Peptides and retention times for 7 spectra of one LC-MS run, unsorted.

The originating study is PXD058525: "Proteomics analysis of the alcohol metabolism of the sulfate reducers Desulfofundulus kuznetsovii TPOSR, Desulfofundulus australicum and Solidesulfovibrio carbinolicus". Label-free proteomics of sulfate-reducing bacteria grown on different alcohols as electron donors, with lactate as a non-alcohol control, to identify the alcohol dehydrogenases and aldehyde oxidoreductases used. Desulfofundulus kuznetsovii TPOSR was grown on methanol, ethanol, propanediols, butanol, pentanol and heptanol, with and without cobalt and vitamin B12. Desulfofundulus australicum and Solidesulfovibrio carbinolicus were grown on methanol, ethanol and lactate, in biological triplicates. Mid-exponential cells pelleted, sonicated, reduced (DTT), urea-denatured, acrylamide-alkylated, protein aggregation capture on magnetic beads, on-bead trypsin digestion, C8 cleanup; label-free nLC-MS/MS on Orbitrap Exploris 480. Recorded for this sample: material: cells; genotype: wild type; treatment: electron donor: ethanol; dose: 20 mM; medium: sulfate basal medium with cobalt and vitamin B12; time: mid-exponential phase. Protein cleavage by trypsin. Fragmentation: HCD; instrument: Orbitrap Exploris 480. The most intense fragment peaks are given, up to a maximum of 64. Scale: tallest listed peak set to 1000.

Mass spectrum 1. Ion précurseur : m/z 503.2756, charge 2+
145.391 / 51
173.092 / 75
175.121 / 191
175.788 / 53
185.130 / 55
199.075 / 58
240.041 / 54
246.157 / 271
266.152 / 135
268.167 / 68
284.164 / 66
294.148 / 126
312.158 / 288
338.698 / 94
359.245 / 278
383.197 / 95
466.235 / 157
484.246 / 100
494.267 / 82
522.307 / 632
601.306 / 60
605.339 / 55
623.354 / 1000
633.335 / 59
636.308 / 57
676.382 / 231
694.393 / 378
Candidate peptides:
#1 (pyro)-QSLATYLAR - 0.99
Fragment matches:
175.121 y1+
246.157 y2+
359.245 y3+
522.307 y4+
623.354 y5+
694.393 y6+
199.075 b2+
312.158 b3+
383.197 b4+
484.246 b5+
605.339 y5-H2O+
676.382 y6-H2O+
338.698 y6-H2O++
294.148 b3-H2O+
466.235 b5-H2O+
284.164 a3+
494.267 precursor-H2O++
173.092 internal AT
185.130 internal LA
RT: 33.4 min

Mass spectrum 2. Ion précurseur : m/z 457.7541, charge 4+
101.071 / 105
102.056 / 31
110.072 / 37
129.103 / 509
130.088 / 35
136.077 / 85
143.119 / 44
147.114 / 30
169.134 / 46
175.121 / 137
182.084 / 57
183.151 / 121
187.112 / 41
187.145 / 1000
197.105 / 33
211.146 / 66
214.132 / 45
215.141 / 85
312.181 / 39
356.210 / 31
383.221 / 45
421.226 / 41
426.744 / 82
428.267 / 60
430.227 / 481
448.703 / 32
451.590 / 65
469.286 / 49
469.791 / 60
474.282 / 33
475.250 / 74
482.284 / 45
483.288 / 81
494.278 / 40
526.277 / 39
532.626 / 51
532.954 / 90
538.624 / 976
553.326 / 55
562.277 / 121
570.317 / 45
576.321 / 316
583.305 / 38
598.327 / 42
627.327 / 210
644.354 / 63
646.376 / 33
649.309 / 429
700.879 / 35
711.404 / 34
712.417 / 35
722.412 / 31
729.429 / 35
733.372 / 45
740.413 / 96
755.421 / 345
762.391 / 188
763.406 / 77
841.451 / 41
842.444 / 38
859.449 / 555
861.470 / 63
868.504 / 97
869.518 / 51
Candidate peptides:
#1 TLGRPQSTKPLSSYHR - 0.99
Fragment matches:
175.121 y1+
312.181 y2+
475.250 y3+
562.277 y4+
649.309 y5+
762.391 y6+
859.449 y7+
430.227 y7++
494.278 y8++
700.879 y12++
538.624 y14+++
576.321 y15+++
215.141 b2+
428.267 b4+
740.413 b7+
841.451 b8+
421.226 b8++
356.210 b10+++
722.412 b7-H2O+
187.145 a2+
712.417 a7+
183.151 internal PL-CO
211.146 internal PL
214.132 internal GR
101.071 immonium Q
110.072 immonium H
136.077 immonium Y
RT: 9.6 min

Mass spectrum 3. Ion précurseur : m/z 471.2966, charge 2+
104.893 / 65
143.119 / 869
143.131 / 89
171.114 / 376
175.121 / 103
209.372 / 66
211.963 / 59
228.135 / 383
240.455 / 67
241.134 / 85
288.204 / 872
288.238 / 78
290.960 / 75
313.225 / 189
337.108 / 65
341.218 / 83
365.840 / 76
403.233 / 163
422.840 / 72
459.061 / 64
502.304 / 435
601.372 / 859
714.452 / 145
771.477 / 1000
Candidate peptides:
#1 GLGLVVDLR - 0.99
Fragment matches:
175.121 y1+
288.204 y2+
403.233 y3+
502.304 y4+
601.372 y5+
714.452 y6+
771.477 y7+
171.114 b2+
228.135 b3+
341.218 b4+
143.119 a2+
313.225 a4+
RT: 30.3 min

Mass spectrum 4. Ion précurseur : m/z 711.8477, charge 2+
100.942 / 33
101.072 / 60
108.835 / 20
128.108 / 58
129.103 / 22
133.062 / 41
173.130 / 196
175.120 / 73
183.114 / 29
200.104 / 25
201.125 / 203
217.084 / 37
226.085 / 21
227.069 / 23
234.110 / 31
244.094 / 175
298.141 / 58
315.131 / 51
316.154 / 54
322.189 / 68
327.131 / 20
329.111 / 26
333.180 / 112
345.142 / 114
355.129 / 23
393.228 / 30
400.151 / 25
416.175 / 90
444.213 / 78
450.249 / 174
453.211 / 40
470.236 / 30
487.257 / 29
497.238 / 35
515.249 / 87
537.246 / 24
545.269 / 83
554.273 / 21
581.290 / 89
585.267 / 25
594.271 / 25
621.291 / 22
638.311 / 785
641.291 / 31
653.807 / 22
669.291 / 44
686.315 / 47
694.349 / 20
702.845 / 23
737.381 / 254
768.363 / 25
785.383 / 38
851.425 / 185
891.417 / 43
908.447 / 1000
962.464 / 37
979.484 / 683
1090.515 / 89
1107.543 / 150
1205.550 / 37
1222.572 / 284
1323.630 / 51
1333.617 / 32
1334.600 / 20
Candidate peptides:
#1 VTDQAGNVGMGAFR - 0.99
Fragment matches:
175.120 y1+
322.189 y2+
393.228 y3+
450.249 y4+
581.290 y5+
638.311 y6+
737.381 y7+
851.425 y8+
908.447 y9+
979.484 y10+
1107.543 y11+
554.273 y11++
1222.572 y12+
1323.630 y13+
201.125 b2+
316.154 b3+
444.213 b4+
515.249 b5+
686.315 b7+
785.383 b8+
621.291 y6-NH3+
891.417 y9-NH3+
962.464 y10-NH3+
1090.515 y11-NH3+
1205.550 y12-NH3+
653.807 y13-NH3++
183.114 b2-H2O+
298.141 b3-H2O+
497.238 b5-H2O+
669.291 b7-NH3+
768.363 b8-NH3+
173.130 a2+
487.257 a5+
702.845 precursor-H2O++
200.104 internal QA
217.084 internal TD
244.094 internal DQ
315.131 internal DQA
327.131 internal TDQ-H2O
345.142 internal TDQ
101.072 immonium Q
RT: 21.9 min

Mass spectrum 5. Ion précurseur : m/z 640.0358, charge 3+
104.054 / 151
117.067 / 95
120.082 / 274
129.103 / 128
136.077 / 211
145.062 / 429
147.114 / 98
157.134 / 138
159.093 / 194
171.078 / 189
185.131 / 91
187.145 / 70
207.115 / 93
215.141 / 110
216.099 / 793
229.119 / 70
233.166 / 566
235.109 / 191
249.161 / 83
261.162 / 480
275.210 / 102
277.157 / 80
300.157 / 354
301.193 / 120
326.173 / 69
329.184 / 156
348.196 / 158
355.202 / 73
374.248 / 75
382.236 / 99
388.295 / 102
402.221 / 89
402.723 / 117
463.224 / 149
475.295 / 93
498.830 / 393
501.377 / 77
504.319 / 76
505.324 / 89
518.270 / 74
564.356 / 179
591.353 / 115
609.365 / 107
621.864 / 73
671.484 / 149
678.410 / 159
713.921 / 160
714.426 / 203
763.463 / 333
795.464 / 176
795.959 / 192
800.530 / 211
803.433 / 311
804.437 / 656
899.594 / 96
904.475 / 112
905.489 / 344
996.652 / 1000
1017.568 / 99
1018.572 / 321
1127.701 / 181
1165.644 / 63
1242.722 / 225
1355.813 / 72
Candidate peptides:
#1 SGALYALDMPVEGLIIKK - 0.99
Fragment matches:
147.114 y1+
275.210 y2+
388.295 y3+
501.377 y4+
671.484 y6+
800.530 y7+
899.594 y8+
996.652 y9+
498.830 y9++
1127.701 y10+
564.356 y10++
1242.722 y11+
621.864 y11++
1355.813 y12+
678.410 y12++
713.921 y13++
795.464 y14++
145.062 b2+
216.099 b3+
329.184 b4+
129.103 y1-H2O+
117.067 a2+
157.134 internal AL-CO
185.131 internal AL
207.115 internal YA-CO
229.119 internal LD
235.109 internal YA
249.161 internal LY-CO
277.157 internal LY
300.157 internal ALD
326.173 internal PVE
348.196 internal ALY
463.224 internal YALD
609.365 internal PVEGLI
104.054 immonium M
136.077 immonium Y
714.426 y13++ 13C
795.959 y14++ 13C
Further peaks fit a co-eluting peptide: LFLTPDSPFLK (2+, m/z 639.37): b2+ 261.162, b3+ 374.248, b4+ 475.295, y4+ 504.319, y5+ 591.353, y7+ 803.433, y9+ 1017.568
RT: 36.6 min

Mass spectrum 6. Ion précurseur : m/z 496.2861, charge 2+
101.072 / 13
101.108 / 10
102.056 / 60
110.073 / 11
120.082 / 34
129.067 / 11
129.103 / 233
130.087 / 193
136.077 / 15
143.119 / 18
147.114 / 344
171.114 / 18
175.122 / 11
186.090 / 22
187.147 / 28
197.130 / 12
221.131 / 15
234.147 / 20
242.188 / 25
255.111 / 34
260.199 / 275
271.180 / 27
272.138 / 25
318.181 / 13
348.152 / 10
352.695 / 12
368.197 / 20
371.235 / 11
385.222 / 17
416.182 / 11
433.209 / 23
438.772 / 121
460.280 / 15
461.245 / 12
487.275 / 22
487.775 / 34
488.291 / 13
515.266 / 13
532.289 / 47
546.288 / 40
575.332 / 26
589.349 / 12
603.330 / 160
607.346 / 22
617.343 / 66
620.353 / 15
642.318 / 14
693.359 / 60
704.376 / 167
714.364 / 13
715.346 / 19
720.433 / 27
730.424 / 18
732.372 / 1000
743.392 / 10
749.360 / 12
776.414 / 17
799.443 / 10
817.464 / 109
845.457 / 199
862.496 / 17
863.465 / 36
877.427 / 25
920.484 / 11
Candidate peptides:
#1 DRLFAEIK - 0.99
Fragment matches:
147.114 y1+
260.199 y2+
460.280 y4+
607.346 y5+
720.433 y6+
438.772 y7++
272.138 b2+
385.222 b3+
532.289 b4+
603.330 b5+
732.372 b6+
845.457 b7+
129.103 y1-H2O+
130.087 y1-NH3+
242.188 y2-H2O+
371.235 y3-H2O+
255.111 b2-NH3+
368.197 b3-NH3+
515.266 b4-NH3+
714.364 b6-H2O+
715.346 b6-NH3+
575.332 a5+
704.376 a6+
817.464 a7+
487.275 precursor-H2O++
487.775 precursor-NH3++
461.245 internal LFAE
101.108 immonium K
102.056 immonium E
120.082 immonium F
RT: 20.8 min

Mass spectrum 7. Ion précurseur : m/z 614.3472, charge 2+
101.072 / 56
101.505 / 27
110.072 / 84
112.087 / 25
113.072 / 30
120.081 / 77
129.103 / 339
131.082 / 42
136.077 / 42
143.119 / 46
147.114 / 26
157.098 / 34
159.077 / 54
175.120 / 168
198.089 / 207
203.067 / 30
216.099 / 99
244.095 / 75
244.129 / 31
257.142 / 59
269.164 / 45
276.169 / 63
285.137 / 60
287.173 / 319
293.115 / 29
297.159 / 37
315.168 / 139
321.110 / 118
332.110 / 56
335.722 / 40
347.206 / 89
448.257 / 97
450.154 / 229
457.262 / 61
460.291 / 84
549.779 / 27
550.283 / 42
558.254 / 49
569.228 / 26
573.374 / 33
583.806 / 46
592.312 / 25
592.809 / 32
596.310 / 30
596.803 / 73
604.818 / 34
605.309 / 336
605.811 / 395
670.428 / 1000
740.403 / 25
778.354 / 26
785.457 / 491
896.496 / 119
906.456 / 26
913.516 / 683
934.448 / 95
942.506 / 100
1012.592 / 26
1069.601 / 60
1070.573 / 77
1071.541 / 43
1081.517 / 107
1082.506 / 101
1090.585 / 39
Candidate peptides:
#1 ASGVQDPILATR - 0.90
Fragment matches:
175.120 y1+
276.169 y2+
347.206 y3+
460.291 y4+
573.374 y5+
670.428 y6+
785.457 y7+
913.516 y8+
457.262 y8++
1012.592 y9+
1069.601 y10+
159.077 b2+
216.099 b3+
315.168 b4+
558.254 b6+
896.496 y8-NH3+
448.257 y8-H2O++
198.089 b3-H2O+
297.159 b4-H2O+
131.082 a2+
287.173 a4+
129.103 internal GV-CO
157.098 internal GV
244.095 internal QD
244.129 internal SGV
101.072 immonium Q
112.087 immonium R-NH3
RT: 20.2 min